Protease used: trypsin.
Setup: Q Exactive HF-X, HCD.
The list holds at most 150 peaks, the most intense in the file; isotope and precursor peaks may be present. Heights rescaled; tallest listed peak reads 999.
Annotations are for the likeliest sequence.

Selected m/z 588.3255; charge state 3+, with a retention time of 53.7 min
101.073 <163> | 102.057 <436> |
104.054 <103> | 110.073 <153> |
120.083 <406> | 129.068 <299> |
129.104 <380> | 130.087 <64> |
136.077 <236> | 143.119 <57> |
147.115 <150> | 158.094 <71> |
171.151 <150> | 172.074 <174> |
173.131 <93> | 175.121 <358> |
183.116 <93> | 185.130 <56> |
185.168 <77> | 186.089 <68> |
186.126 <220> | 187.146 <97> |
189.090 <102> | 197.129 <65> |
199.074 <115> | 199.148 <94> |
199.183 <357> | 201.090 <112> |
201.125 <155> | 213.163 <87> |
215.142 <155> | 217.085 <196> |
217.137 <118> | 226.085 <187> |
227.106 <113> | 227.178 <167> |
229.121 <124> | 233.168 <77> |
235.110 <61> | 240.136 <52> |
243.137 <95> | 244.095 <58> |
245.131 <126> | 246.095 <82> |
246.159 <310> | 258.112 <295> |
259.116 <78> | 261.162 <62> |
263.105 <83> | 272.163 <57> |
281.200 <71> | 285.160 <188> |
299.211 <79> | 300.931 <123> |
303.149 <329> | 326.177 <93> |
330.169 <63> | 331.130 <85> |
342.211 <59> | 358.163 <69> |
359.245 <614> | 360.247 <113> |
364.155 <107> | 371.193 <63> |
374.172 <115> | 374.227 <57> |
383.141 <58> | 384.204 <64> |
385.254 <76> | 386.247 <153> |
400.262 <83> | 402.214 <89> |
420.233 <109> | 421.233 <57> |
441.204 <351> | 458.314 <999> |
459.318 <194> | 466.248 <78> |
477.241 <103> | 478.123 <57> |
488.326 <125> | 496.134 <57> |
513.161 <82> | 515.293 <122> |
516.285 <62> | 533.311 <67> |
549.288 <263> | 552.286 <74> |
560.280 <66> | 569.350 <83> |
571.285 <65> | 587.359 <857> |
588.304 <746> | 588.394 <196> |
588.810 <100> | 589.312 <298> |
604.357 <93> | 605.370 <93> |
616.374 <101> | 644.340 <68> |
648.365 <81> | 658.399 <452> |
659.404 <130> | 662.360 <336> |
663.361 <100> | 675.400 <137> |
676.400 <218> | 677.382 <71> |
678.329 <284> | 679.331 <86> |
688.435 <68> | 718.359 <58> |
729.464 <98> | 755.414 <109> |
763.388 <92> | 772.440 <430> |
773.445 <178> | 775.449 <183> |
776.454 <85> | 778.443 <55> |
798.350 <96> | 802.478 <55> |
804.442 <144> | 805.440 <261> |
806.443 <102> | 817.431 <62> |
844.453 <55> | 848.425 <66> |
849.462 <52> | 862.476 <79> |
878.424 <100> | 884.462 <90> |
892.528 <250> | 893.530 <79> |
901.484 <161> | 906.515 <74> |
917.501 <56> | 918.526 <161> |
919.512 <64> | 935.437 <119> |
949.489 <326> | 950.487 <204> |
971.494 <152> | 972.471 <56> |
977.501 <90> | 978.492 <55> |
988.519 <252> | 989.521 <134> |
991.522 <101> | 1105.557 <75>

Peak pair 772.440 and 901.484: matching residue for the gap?
Subtraction gives 129.044, which matches the residue mass of glutamate (E) (129.043).

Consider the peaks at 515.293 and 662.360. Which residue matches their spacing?
A residue mass of 147.068, that of phenylalanine (F), matches the observed gap of 147.067.

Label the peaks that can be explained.
y4: 458.314
y3: 359.245
y6: 658.399
imm(E): 102.057
y7: 772.440
imm(F): 120.083
y1: 175.121
b6: 662.360
y2: 246.159
y9: 988.519
b2: 186.126
y4 isotope: 459.318
b7: 775.449
y7 isotope: 773.445
y8: 901.484
y9-NH3: 971.494
y9 isotope: 989.521
y6 isotope: 659.404
b5: 515.293
y3 isotope: 360.247
y7-NH3: 755.414
internal-TDF: 364.155
internal-ITDF: 477.241
b9: 991.522
b6 isotope: 663.361
y8-NH3: 884.462
b7 isotope: 776.454
internal-SEN: 331.130
b4: 400.262
y5-H2O: 569.350
b8: 862.476
b3: 299.211
b10: 1105.557
y1-NH3: 158.094
b3-H2O: 281.200
internal-ITD: 330.169

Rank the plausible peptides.
GKITDFLSENAEVIAR (prob. 0.99)
Further peaks fit a co-eluting peptide: GAELEAAIAAMK [z=2] - b2 129.068, y1 147.115, b3 258.112, y4 420.233, y6 604.357, y8 804.442